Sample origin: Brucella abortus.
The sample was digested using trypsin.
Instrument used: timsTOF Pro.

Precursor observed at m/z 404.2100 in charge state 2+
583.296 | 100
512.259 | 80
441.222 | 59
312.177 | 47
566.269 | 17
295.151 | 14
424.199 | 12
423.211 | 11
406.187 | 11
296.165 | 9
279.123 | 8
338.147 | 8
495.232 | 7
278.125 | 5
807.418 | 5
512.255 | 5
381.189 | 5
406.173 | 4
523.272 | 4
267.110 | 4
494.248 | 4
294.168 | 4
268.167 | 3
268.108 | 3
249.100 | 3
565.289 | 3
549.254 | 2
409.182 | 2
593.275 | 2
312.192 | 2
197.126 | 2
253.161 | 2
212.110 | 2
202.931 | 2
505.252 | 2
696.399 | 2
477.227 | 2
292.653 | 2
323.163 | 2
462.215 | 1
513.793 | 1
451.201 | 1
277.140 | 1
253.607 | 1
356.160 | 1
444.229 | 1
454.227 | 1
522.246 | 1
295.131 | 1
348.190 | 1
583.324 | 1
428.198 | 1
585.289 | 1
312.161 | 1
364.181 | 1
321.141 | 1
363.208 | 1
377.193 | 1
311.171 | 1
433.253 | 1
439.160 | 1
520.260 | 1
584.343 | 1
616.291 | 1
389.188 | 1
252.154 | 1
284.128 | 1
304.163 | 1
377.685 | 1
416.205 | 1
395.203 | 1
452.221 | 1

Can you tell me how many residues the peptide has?
Peptide length = 7 residues.

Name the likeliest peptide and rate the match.
[Gln->pyro-Glu]-QIAAEHR (99%)

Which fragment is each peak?
249.100 internal EH-H2O
267.110 internal EH
268.167 a3
294.168 y2-H2O
295.151 y2-NH3
312.177 y2
338.147 internal AEH
395.203 precursor-H2O++
409.182 internal AAEH
423.211 y3-H2O
424.199 y3-NH3
441.222 y3
494.248 y4-H2O
495.232 y4-NH3
512.259 y4
565.289 y5-H2O
566.269 y5-NH3
583.296 y5
807.418 precursor

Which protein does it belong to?
ATP synthase subunit delta (atpH, Q57B85), residues 105 to 111.

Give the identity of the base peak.
m/z 583.296 is identified as y5, representing the last 5 residues (AAEHR), charge 1+.